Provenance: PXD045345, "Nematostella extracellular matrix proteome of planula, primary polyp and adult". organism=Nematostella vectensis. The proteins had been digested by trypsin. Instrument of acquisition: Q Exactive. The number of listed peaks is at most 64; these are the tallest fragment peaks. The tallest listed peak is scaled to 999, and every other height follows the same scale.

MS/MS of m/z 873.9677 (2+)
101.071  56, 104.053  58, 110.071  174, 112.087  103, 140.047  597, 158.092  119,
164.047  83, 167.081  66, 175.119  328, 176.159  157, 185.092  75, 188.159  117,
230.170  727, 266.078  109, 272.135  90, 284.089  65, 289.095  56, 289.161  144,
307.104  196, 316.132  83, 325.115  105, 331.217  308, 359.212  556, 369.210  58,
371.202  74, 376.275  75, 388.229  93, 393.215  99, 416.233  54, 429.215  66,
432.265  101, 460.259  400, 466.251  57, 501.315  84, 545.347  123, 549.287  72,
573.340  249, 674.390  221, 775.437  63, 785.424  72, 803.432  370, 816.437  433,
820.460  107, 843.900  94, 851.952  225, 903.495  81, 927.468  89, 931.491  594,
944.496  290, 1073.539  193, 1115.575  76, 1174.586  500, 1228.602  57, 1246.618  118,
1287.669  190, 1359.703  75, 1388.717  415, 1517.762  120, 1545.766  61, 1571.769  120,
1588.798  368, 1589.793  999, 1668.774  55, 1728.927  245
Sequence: (+229.16)-ETITEQPSMLVGGR [99%]
Modifications: a TMT 6/10/11-plex tag on the N-terminus
Elemental formula: C71[13C]4H128N19[15N]O25S
Calculated mass: 1745.9185 Da
Error: +1.4 ppm
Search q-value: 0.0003
Protein match: Uncharacterized protein (NEMVEDRAFT_v1g178940, A7RK66)
Order not fixed by the main ion series: P7-S8
Fragment matches:
imm(Q)	101.071
imm(M)	104.053
imm(R-NH3)	112.087
y1-NH3	158.092
internal PS-H2O	167.081
y1	175.119
internal PS	185.092
cleaved tag	230.170
y3-NH3	272.135
y3	289.161
internal PSM	316.132
a1	331.217
b1	359.212
y4-NH3	371.202
y4	388.229
internal PSML	429.215
a2	432.265
b2	460.259
y5	501.315
a3	545.347
b3	573.340
b4	674.390
a5	775.437
b5-H2O	785.424
b5	803.432
y8	816.437
a6	903.495
y9-NH3	927.468
b6	931.491
y9	944.496
y10	1073.539
b8	1115.575
y11	1174.586
b9-H2O	1228.602
b9	1246.618
y12	1287.669
b10	1359.703
y13	1388.717